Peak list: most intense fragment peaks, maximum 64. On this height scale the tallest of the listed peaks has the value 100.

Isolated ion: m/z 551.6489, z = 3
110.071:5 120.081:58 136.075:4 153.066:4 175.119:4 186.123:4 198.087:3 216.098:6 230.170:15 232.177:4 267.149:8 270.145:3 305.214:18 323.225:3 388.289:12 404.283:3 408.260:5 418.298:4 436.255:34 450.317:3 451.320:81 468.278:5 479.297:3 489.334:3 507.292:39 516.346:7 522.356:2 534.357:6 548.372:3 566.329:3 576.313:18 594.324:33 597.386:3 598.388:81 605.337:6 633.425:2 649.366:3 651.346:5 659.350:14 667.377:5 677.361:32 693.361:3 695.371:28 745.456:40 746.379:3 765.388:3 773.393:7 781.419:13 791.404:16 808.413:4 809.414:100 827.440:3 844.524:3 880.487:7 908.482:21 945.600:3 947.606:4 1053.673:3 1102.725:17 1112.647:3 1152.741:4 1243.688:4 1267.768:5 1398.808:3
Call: [TMTpro]-MASTNVFFK[TMTpro]
Conf.: 0.99
Alternatives: nothing close
Calculated monoisotopic mass: 1651.9253 Da
Mass error: -0.3 ppm
Matched intensity: 76%
Protein: CD109 antigen (Cd109, Q8R422)
Protein positions: 342-350
Species: Mus musculus
Neutral mass: 1651.925 Da
Residues whose order the peaks leave open: none
Fragment annotation:
451.320 y1
598.388 y2
745.456 y3
844.524 y4
436.255 b1
507.292 b2
594.324 b3
695.371 b4
809.414 b5
908.482 b6
576.313 b3-H2O
677.361 b4-H2O
791.404 b5-H2O
408.260 a1
479.297 a2
566.329 a3
667.377 a4
781.419 a5
880.487 a6
198.087 internal TN-H2O
216.098 internal TN
120.081 immonium F
305.214 tag ion

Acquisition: The analysed material came from Mus musculus. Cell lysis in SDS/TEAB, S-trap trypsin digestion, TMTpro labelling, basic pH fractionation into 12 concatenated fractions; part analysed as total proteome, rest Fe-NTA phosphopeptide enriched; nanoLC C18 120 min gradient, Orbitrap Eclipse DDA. Protease: trypsin.